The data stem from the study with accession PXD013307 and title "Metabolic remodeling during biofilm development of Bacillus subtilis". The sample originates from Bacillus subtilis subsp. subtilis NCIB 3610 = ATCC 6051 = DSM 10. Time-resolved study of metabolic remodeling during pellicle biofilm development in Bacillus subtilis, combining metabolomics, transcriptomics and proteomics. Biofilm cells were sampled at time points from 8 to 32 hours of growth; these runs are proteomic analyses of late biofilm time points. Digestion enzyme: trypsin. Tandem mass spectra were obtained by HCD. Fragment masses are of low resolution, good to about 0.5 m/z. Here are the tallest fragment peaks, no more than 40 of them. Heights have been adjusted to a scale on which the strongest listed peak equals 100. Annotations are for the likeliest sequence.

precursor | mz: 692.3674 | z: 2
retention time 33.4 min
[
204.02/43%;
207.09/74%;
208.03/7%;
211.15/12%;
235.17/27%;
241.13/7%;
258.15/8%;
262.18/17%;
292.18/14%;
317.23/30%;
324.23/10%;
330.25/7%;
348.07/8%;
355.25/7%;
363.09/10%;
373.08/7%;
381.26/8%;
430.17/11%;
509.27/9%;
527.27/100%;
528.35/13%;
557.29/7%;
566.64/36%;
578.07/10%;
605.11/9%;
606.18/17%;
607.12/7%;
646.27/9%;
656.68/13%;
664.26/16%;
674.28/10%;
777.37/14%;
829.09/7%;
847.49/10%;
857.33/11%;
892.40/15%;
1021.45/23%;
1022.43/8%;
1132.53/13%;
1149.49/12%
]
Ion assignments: [(204.02, "y2 +GK"), (317.23, "y3 +L"), (430.17, "y4 +L"), (527.27, "y5 +P"), (664.26, "y6 +H"), (777.37, "y7 +L"), (892.40, "y8 +D"), (1021.45, "y9 +E"), (1149.49, "y10 +Q"), (656.68, "y11 2+ +Y"), (235.17, "b2 +AY"), (363.09, "b3 +Q"), (607.12, "b5 +ED"), (857.33, "b7 +LH"), (509.27, "y5-H2O"), (646.27, "y6-H2O"), (1132.53, "y10-NH3"), (207.09, "a2"), (528.35, "y5 iso1"), (1022.43, "y9 iso1")]
Possible peptides:
1. AYQEDLHPLLGK (very strong)
PTMs: none | Monoisotopic mass: 1382.7194 Da | Share of listed intensity explained: 68% | Cleavages seen: 10 of 11 | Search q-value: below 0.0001 | Protein: Uncharacterized protein YeaC (yeaC, P94474) | Location: 2-13 | Taxon: Bacillus subtilis | Measured neutral mass: 1382.720 Da